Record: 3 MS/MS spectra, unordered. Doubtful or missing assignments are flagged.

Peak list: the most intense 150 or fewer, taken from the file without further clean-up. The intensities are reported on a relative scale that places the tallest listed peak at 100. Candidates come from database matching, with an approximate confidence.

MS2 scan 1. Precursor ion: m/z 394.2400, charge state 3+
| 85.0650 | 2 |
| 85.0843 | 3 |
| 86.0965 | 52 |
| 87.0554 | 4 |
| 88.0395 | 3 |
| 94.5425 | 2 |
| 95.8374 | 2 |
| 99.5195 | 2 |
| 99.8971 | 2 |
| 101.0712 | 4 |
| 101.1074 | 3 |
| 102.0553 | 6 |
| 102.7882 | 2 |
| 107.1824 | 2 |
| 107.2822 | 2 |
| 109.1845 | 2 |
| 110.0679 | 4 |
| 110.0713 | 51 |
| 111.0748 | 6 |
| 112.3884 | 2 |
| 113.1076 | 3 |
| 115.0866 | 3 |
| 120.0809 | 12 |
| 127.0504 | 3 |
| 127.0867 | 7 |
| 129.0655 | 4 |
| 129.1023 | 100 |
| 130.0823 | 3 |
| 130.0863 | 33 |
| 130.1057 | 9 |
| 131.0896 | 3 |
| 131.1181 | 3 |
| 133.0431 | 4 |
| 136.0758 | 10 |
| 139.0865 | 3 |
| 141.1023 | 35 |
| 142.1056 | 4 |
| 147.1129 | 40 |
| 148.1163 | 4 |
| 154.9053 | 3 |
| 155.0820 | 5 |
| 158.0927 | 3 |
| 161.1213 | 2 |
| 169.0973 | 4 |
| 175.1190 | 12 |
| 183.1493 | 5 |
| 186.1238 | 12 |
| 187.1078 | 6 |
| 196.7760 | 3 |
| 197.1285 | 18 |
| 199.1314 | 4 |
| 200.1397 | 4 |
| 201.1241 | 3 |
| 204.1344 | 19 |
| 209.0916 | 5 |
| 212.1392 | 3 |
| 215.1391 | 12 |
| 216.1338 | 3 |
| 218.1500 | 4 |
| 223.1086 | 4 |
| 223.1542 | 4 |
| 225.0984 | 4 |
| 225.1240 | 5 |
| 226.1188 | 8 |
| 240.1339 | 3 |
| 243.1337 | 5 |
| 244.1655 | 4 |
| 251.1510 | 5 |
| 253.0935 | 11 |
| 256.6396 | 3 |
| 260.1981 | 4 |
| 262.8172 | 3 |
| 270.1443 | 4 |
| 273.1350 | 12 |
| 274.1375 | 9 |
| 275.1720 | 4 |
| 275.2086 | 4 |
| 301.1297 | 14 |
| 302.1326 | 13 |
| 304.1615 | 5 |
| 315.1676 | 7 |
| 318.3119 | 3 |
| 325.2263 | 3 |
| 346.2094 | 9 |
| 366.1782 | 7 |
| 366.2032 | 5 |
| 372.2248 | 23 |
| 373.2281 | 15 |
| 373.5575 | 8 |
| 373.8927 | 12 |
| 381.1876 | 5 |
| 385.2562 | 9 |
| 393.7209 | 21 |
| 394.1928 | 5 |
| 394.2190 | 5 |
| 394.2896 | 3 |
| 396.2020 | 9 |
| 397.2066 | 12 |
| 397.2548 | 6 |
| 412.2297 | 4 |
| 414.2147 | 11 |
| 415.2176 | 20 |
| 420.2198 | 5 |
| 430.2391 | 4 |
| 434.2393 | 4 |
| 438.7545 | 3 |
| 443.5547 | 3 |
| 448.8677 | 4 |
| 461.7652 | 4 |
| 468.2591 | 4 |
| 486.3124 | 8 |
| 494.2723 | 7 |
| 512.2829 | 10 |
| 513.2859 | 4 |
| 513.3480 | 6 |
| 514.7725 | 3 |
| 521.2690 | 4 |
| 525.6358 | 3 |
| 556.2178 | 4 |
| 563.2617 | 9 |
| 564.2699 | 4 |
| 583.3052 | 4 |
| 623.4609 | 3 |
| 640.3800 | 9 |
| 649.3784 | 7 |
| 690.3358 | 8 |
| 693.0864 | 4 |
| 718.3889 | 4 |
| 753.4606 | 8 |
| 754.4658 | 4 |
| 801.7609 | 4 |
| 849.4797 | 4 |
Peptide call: KEIGIKN[Deamidated]HIK (prob. 0.99)
Peak identities:
147.1129,y1+
260.1981,y2+
397.2548,y3+
199.1314,y3++
512.2829,y4+
256.6396,y4++
640.3800,y5+
753.4606,y6+
129.1023,y1-H2O+
130.0863,y1-NH3+
494.2723,y4-H2O+
240.1339,b2-H2O+
101.1074,a1+
366.1782,N[Deamidated]HI internal
381.1876,KN[Deamidated]H internal
86.0965,immonium L/I
102.0553,immonium E
110.0713,immonium H
111.0748,immonium H isotope
130.1057,y1-H2O+ isotope
131.0896,y1-NH3+ isotope
148.1163,y1+ isotope
513.2859,y4+ isotope
754.4658,y6+ isotope

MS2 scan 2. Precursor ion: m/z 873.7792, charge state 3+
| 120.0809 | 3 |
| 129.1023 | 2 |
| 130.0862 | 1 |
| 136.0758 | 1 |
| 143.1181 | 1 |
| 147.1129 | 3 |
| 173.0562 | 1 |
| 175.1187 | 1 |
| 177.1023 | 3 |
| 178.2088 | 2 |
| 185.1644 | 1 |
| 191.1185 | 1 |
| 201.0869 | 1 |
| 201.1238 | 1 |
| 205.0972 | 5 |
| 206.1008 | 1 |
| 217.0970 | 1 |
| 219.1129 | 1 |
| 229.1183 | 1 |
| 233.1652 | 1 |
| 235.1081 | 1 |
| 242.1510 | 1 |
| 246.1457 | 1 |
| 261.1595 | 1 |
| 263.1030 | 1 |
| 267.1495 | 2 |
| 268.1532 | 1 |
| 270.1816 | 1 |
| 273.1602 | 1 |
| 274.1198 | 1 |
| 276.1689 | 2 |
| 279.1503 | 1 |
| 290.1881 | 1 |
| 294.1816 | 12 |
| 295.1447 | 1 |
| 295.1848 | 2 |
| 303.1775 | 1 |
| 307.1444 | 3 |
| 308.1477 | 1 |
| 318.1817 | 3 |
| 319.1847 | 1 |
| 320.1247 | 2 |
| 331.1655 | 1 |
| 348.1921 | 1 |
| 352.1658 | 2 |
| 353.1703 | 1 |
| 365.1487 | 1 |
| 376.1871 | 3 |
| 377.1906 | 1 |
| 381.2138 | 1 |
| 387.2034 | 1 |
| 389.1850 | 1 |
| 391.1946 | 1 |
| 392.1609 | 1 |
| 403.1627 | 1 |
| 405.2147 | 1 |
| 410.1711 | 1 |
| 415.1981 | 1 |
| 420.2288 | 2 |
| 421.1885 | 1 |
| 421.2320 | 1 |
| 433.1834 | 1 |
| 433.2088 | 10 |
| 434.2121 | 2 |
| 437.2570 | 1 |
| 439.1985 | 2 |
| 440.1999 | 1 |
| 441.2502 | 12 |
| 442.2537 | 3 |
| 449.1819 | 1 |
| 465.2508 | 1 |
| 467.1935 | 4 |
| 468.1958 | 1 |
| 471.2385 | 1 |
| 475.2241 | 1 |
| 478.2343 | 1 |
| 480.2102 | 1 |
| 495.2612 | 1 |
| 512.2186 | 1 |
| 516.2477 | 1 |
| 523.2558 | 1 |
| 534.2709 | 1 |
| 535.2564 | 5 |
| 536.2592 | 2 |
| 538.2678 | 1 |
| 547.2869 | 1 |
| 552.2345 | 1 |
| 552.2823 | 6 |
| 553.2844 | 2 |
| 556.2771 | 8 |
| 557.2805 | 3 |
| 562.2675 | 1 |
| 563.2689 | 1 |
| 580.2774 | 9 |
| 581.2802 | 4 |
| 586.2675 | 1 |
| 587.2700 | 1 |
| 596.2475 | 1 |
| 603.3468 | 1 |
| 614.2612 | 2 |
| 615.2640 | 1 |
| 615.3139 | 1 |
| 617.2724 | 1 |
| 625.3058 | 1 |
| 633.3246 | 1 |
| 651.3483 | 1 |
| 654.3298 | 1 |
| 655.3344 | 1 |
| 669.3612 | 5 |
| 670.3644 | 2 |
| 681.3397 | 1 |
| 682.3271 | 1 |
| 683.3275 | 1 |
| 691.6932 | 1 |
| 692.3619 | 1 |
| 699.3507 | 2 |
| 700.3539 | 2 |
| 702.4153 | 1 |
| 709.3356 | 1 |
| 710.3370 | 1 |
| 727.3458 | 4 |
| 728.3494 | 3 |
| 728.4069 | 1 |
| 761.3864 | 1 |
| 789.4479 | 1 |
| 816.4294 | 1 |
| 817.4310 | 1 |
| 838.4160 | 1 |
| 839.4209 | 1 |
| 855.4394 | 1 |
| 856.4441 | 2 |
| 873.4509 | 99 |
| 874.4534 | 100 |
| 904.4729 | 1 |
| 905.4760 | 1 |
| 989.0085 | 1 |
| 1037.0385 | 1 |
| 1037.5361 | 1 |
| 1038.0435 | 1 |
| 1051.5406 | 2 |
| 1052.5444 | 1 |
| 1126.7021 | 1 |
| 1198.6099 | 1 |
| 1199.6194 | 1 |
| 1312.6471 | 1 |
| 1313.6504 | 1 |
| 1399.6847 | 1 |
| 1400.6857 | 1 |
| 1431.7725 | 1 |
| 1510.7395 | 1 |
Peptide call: unknown

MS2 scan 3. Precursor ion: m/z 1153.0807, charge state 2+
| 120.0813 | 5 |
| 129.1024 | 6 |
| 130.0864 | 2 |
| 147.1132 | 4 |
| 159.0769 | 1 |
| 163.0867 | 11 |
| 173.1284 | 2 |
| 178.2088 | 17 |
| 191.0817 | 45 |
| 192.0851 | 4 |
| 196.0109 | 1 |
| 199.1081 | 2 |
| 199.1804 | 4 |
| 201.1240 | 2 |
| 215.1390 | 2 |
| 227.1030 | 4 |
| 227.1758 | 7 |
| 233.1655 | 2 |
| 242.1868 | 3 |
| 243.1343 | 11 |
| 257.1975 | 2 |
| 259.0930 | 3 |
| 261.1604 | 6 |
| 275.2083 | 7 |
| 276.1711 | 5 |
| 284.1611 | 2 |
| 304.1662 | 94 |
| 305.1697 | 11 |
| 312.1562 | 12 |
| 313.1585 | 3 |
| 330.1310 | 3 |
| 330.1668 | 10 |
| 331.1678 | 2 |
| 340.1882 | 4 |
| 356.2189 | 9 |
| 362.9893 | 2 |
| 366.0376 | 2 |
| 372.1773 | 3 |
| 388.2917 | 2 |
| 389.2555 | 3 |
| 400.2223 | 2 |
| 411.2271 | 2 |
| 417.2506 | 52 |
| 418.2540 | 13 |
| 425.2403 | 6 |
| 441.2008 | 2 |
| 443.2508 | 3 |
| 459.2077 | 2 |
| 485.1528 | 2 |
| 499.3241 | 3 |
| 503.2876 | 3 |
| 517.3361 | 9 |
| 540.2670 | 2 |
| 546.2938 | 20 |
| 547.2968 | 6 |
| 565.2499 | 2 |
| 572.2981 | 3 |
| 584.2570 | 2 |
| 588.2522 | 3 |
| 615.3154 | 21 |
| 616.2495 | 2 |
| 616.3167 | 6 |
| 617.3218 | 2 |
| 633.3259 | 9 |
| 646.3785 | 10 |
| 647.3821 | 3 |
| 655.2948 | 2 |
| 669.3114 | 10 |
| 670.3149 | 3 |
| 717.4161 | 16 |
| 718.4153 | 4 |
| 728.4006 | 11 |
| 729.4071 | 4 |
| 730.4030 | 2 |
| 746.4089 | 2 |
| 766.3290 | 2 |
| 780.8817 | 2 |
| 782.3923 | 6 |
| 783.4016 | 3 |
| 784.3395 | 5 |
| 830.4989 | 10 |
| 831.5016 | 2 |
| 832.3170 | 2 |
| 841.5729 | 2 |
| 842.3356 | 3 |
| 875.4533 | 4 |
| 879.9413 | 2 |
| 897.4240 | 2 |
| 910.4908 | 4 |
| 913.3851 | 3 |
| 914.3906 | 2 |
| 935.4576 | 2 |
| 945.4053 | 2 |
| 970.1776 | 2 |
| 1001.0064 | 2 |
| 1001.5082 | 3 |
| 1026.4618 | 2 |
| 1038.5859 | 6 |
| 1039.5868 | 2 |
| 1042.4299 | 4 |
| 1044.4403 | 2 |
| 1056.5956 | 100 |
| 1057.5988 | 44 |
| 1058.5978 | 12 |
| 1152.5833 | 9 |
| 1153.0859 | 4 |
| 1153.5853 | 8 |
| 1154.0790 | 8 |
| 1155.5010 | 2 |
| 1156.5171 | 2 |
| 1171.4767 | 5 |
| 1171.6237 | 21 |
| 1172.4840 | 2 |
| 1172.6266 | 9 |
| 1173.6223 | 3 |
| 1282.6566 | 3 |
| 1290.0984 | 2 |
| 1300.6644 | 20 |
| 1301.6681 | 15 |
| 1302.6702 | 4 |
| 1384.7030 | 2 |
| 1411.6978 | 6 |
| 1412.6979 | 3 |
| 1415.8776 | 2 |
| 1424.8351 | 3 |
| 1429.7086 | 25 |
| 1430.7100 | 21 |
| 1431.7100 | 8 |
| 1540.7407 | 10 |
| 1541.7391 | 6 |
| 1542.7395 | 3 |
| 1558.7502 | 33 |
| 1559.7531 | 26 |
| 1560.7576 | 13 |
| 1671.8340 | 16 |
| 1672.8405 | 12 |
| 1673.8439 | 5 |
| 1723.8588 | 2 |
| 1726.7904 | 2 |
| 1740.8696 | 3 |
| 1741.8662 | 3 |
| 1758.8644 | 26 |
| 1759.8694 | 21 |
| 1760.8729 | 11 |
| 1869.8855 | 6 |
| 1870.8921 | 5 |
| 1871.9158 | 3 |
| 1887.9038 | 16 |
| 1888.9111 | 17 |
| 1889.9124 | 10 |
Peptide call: [Acetyl]-FIIESLEEEDPELAEEIKK with an M+2 precursor (prob. 0.99)
Peak identities:
147.1132,y1+
275.2083,y2+
388.2917,y3+
517.3361,y4+
646.3785,y5+
717.4161,y6+
830.4989,y7+
1056.5956,y9+
1171.6237,y10+
1300.6644,y11+
1429.7086,y12+
1558.7502,y13+
1671.8340,y14+
1758.8644,y15+
879.9413,y15++
1887.9038,y16+
1001.0064,y17++
129.1024,y1-H2O+
130.0864,y1-NH3+
257.1975,y2-H2O+
499.3241,y4-H2O+
1038.5859,y9-H2O+
1282.6566,y11-H2O+
1411.6978,y12-H2O+
1540.7407,y13-H2O+
1740.8696,y15-H2O+
1869.8855,y16-H2O+
935.4576,y16-H2O++
173.1284,SL-CO internal
199.1081,PE-CO internal
199.1804,II-CO internal
201.1240,SL internal
215.1390,IE-CO internal
227.1030,PE internal
227.1758,II internal
242.1868,IK internal
243.1343,IE internal
259.0930,EE internal
312.1562,IES-H2O internal
330.1310,AEE internal
330.1668,IES internal
340.1882,PEL internal
356.2189,IIE internal
372.1773,LEE internal
411.2271,PELA internal
443.2508,IIES internal
459.2077,ESLE internal
540.2670,PELAE internal
669.3114,PELAEE internal
120.0813,immonium F
313.1585,IES-H2O internal isotope
331.1678,IES internal isotope
647.3821,y5+ isotope
670.3149,PELAEE internal isotope
718.4153,y6+ isotope
831.5016,y7+ isotope
1001.5082,y17++ isotope
1039.5868,y9-H2O+ isotope
1057.5988,y9+ isotope
1058.5978,y9+ 2nd isotope
1172.6266,y10+ isotope
1173.6223,y10+ 2nd isotope
1301.6681,y11+ isotope
1302.6702,y11+ 2nd isotope
1412.6979,y12-H2O+ isotope
1430.7100,y12+ isotope
1431.7100,y12+ 2nd isotope
1541.7391,y13-H2O+ isotope
1542.7395,y13-H2O+ 2nd isotope
1559.7531,y13+ isotope
1560.7576,y13+ 2nd isotope
1672.8405,y14+ isotope
1673.8439,y14+ 2nd isotope
1741.8662,y15-H2O+ isotope
1759.8694,y15+ isotope
1760.8729,y15+ 2nd isotope
1870.8921,y16-H2O+ isotope
1871.9158,y16-H2O+ 2nd isotope
1888.9111,y16+ isotope
1889.9124,y16+ 2nd isotope

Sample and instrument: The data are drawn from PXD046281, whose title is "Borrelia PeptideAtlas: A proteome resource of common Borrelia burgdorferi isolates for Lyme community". organism=Borreliella burgdorferi.